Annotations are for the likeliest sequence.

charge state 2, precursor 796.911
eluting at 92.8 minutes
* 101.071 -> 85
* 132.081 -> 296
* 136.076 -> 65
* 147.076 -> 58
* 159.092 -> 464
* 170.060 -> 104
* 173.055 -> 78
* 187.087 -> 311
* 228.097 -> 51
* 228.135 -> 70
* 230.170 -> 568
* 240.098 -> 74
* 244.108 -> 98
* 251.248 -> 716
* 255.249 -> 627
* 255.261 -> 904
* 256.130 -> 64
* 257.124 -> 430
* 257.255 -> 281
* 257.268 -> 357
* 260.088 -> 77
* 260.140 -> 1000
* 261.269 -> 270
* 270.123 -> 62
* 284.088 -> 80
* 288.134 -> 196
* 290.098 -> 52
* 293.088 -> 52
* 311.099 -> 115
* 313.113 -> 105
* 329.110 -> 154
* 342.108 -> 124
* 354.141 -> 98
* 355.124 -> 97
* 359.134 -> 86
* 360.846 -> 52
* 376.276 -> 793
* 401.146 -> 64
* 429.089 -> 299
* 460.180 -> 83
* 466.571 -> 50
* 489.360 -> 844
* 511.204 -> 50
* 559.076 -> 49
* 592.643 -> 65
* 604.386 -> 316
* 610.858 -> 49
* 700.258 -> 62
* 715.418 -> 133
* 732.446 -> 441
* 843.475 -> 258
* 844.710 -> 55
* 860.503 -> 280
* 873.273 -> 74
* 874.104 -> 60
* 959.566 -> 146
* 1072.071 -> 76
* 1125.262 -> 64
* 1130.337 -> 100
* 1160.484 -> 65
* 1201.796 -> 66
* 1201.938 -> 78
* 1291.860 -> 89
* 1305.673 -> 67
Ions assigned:
376.276	y1
489.360	y2
604.386	y3
732.446	y4
860.503	y5
959.566	y6
1305.673	y10
288.134	b2
460.180	b4
715.418	y4-NH3
843.475	y5-NH3
270.123	b2-H2O
260.140	a2
260.088	int(GDS)
290.098	int(DSS)
359.134	int(WGD)
101.071	imm(Q)
159.092	imm(W)
230.170	intact tag
Possible identities:
1. TWGDSSVQQDIK(tmt) (prob. 0.98)
Mods: a TMT 6/10/11-plex tag on K12
Formula: C66[13C]4H110N17[15N]O24
Calculated monoisotopic mass: 1591.8045 Da
Matched intensity: 45%
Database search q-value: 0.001
Protein's organism: Cyprinodon variegatus
Measured neutral mass: 1591.807 Da
Residues whose order the peaks leave open: T1-W2, G3-D4

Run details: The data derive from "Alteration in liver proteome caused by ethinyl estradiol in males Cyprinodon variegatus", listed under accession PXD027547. Organism(s): Cyprinodon variegatus. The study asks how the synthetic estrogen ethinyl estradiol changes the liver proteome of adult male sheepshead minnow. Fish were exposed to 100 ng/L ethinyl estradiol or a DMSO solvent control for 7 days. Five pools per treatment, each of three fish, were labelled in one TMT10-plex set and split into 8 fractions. Sample conditions: run type: fraction series; material: liver; sex: male; TMT mix: 5 ethinyl estradiol 100 ng/L pools and 5 solvent control (DMSO) pools; time: 7 days exposure. Digestion enzyme: trypsin. Data were collected on LTQ Orbitrap Elite.